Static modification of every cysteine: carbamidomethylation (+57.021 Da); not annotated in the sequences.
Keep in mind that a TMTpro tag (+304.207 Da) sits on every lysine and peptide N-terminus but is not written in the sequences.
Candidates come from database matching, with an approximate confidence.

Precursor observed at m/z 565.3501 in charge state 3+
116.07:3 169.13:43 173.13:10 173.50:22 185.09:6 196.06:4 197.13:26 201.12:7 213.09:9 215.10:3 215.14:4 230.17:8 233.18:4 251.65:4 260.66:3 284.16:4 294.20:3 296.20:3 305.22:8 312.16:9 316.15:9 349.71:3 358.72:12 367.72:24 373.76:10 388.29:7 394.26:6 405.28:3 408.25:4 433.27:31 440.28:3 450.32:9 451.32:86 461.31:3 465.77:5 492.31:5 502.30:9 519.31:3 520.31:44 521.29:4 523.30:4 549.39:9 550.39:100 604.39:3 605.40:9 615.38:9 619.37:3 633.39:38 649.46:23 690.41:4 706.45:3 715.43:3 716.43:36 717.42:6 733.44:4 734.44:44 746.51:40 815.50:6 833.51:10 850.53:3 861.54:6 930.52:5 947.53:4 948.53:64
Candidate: QSLTVDPVVK
Estimated probability: 0.99
Modifications: only the fixed ones; Chemical formula: C64[13C]14H134N14[15N]4O22; Precursor mass error: +0.8 ppm; Order not fixed by the main ion series: none
Assigned peaks: int PV-CO (169.13); int SL-CO (173.13); int DP-CO (185.09); int PV (197.13); int SL (201.12); int DP (213.09); int VD (215.10); int LT (215.14); int PVV (296.20); cleaved tag (305.22); int VDP (312.16); int TVD (316.15); y4^2+ (373.76); a1 (405.28); b1 (433.27); y1 (451.32); a2 (492.31); b2-H2O (502.30); b2 (520.31); y2 (550.39); a3 (605.40); b3-H2O (615.38); b3 (633.39); y3 (649.46); a4 (706.45); b4-H2O (716.43); b4 (734.44); y4 (746.51); b5-H2O (815.50); b5 (833.51); y5 (861.54); b6-H2O (930.52); b6 (948.53)

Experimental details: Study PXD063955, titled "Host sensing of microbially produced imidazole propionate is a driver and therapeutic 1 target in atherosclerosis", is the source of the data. Sample origin: Mus musculus. Digested with trypsin. Note that the data were acquired on Orbitrap Fusion with HCD fragmentation.